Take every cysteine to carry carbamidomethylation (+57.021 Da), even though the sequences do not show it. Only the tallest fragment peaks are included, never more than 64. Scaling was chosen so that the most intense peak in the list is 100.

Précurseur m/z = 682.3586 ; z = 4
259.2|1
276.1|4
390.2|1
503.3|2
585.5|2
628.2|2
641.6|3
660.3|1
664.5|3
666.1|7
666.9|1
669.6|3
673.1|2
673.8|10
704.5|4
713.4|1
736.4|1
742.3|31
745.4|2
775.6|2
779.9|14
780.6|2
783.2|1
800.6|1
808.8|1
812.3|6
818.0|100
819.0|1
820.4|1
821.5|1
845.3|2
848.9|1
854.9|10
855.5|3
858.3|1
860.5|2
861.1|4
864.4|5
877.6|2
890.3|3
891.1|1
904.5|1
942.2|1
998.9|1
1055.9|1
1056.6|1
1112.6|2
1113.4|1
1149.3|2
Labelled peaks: 673.1 [y5+], 666.1 [y16+++], 704.5 [y17+++ +D], 1112.6 [y18++ +I], 742.3 [y18+++], 779.9 [y19+++ +I], 818.0 [y20+++ +N], 276.1 [b2+ +FQ], 854.9 [y21-NH3+++ or y21-H2O+++]
Likeliest peptide: FQNIIDIEHQLK(+8.01)EHQGDLEYLK(+8.01)
Certainty: secure, 99%
Formula: C110[13C]12H188N28[15N]4O38
Theoretical neutral mass: 2725.4046 Da
Precursor error: +0.2 ppm
Explained intensity: 68%
Bonds covered: 6 of 21
Order taken from the database: F1-Q2, I7-D17, L18-K22

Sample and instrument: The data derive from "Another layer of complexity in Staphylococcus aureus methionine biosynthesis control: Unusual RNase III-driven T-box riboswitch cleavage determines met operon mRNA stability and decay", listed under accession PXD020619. The sample analysed here came from Staphylococcus aureus subsp. aureus str. Newman. Cleaved with trypsin. Fragment ions were generated by CID. Fragments were measured at unit resolution, so match them within 0.5 m/z.